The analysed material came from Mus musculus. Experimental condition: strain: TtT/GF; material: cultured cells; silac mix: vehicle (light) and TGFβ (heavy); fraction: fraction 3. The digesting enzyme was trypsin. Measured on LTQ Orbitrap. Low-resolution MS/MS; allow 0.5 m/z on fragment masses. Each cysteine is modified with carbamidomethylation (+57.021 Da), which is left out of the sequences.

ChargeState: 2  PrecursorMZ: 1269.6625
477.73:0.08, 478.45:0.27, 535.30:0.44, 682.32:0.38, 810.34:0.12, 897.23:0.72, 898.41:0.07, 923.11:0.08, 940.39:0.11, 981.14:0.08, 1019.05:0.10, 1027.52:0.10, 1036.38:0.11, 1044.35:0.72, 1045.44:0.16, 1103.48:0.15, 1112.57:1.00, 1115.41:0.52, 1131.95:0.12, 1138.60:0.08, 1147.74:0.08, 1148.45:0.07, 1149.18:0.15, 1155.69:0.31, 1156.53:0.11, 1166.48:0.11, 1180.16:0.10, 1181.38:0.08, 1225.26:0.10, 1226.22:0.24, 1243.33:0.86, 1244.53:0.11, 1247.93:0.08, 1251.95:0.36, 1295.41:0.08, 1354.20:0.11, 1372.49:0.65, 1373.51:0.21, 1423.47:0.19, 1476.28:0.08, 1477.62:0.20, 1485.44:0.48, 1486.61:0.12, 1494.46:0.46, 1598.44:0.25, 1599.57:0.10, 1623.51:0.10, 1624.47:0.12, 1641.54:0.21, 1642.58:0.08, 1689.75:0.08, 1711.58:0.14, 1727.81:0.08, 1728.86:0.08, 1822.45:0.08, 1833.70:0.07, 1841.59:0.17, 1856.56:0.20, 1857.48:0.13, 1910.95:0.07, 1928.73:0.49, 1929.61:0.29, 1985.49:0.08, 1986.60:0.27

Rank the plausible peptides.
* NLSPVVSNELLEQAFSQFGPVEK(+6) [0.99]

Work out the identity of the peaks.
{"y20²⁺": 1112.57, "y11": 1243.33, "y9": 1044.35, "y8": 897.23, "y12": 1372.49, "y10": 1115.41, "y17": 1928.73, "y13": 1485.44, "b14": 1494.46, "y5": 535.30, "y6": 682.32, "y21²⁺": 1155.69, "y17 M+1": 1929.61, "b18-NH3": 1986.60, "y14": 1598.44, "b15": 1641.54, "y12 M+1": 1373.51, "b14-NH3": 1477.62, "b17": 1856.56, "b13": 1423.47, "y16": 1841.59, "y9 M+1": 1045.44, "y20-H2O²⁺": 1103.48, "b16-NH3": 1711.58, "b17 M+1": 1857.48, "b15-NH3": 1624.47, "y7": 810.34, "y13 M+1": 1486.61, "b11": 1166.48, "y11 M+1": 1244.53, "b10-NH3": 1036.38, "b9": 940.39, "b15-H2O": 1623.51, "y14 M+1": 1599.57, "b15 M+1": 1642.58, "a11": 1138.60, "b9-NH3": 923.11, "b14-H2O": 1476.28, "y15 M+1": 1728.86, "b12": 1295.41, "y15": 1727.81, "b11-H2O": 1148.45, "y17-H2O": 1910.95, "y8 M+1": 898.41}

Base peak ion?
The peak at m/z 1112.57 is the ion y20²⁺, which here means the last 20 residues (PVVSNELLEQAFSQFGPVEK), charge 2+.

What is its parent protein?
Paraspeckle component 1 (Pspc1, Q8R326), residues 161 to 183.

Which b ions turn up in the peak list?
b9, b11, b12, b13, b14, b15 and b17.